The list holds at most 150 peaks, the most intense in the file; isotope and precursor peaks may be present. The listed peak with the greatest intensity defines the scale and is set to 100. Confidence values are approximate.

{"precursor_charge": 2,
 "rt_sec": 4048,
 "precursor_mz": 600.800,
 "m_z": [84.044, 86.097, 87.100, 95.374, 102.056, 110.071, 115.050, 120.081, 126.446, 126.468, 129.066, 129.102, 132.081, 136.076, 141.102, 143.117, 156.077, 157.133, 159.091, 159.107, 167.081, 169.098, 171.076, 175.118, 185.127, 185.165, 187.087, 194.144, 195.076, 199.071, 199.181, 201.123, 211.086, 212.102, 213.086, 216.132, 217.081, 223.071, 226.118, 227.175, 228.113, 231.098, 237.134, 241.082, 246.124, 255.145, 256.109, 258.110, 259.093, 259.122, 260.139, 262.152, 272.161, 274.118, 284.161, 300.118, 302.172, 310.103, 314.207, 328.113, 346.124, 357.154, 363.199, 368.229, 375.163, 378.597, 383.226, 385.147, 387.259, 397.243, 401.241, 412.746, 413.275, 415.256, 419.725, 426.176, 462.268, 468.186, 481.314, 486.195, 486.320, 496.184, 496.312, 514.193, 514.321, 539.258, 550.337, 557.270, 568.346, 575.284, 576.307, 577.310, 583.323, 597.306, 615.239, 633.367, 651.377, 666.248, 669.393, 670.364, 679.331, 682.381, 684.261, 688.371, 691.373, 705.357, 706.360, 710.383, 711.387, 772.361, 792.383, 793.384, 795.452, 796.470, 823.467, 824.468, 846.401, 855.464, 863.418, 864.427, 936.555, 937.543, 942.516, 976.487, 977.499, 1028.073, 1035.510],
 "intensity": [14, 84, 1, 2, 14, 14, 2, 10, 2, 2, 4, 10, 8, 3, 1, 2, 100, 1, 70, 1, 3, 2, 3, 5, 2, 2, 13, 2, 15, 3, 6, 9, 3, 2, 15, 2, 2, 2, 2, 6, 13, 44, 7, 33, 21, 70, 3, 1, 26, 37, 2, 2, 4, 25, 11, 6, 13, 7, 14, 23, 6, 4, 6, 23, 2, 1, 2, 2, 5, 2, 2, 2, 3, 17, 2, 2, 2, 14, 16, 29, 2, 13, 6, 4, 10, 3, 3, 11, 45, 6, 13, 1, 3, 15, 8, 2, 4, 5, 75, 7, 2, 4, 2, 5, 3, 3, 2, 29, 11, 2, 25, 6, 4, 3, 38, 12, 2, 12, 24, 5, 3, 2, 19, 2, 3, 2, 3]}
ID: EESWTSLIVH
Certainty: 99%
Competing matches: n/a
Chemical formula: C54H81N13O18
Theoretical neutral mass: 1199.5823 Da
Matched intensity: 58%
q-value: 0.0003
Species: Sordaria macrospora
Neutral mass: 1199.585 Da
Termini: one end was not made by the enzyme
Peak identities: 84.044 immonium E-H2O, 86.097 immonium L/I, 87.100 immonium L/I+i, 102.056 a1, 110.071 immonium H, 156.077 y1, 159.091 immonium W, 199.071 internal ES-H2O, 199.181 internal LI-CO, 201.123 internal SL, 217.081 internal ES, 227.175 internal LI, 231.098 a2, 237.134 y2-H2O, 241.082 b2-H2O, 246.124 internal SW-CO, 255.145 y2, 256.109 internal SW-H2O, 259.093 b2, 274.118 internal SW, 284.161 internal TSL-H2O, 302.172 internal TSL, 314.207 internal SLI, 328.113 b3-H2O, 346.124 b3, 357.154 internal SWT-H2O, 368.229 y3, 375.163 internal SWT, 413.275 internal SLIV, 415.256 internal TSLI, 481.314 y4, 514.193 b4-H2O, 550.337 y5-H2O, 568.346 y5, 615.239 b5-H2O, 651.377 y6-H2O, 669.393 y6

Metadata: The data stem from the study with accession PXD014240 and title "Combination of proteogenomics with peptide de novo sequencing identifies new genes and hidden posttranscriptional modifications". Sample source (organism): Sordaria macrospora. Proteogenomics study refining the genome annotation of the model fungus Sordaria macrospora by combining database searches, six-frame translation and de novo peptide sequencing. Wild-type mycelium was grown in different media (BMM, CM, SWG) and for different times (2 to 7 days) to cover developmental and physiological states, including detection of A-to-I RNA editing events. The proteins underwent trypsin digestion.